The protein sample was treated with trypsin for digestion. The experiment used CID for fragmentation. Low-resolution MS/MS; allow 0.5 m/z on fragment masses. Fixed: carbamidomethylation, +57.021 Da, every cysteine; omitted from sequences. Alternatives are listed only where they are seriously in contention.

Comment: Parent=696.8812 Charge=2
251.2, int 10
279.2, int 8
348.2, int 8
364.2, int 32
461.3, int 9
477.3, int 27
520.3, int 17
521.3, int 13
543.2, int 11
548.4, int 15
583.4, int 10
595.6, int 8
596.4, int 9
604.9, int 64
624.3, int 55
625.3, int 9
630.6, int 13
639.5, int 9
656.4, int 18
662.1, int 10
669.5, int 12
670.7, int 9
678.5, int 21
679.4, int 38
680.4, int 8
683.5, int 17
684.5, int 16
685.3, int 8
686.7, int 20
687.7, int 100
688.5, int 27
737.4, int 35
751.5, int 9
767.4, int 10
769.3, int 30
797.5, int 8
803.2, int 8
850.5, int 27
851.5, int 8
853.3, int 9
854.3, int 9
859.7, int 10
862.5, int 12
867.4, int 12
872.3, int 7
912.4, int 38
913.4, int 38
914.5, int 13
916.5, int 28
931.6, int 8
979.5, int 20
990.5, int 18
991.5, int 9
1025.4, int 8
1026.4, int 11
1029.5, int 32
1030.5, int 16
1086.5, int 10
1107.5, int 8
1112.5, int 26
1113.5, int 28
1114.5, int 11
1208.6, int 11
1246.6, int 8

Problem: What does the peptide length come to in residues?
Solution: 12 residues.

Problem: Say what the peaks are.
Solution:
364.2	y3
477.3	y4
543.2	b5
604.9	y10²⁺
624.3	y5
625.3	y5 isotope
656.4	b6
687.7	parent-H2O²⁺
737.4	y6
751.5	b7-H2O
769.3	b7
850.5	y7
851.5	y7 isotope
916.5	b8
979.5	y8
1029.5	b9
1030.5	b9 isotope
1086.5	b10
1107.5	y9
1208.6	y10
1246.6	b11

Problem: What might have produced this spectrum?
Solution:
- AITQELLFLGCK (very high, 99%)

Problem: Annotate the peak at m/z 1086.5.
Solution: mz=1086.5; ion=b10; description=the first 10 residues (AITQELLFLG), charge 1+

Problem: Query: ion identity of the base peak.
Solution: m/z 687.7 represents parent-H2O²⁺, namely the whole peptide after loss of water.

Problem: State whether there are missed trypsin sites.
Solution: No missed sites.